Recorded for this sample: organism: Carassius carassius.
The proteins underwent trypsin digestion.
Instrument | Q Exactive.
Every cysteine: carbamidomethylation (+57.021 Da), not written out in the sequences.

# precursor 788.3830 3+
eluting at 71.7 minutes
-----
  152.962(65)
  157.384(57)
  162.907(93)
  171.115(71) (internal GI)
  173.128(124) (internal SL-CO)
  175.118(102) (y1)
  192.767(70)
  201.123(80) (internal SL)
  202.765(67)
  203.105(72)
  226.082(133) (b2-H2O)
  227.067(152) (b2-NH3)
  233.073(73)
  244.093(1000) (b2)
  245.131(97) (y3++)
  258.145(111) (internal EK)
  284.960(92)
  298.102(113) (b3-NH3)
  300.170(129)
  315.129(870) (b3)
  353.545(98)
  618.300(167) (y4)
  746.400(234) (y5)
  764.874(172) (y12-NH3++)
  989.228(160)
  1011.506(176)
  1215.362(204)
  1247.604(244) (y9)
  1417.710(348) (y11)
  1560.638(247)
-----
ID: DQAMASLTQGIEDEKKEQWR, 90%
Modifications: none
Precursor error: +2.0 ppm
Intensity explained: 71%
Cleavages seen: 8 of 19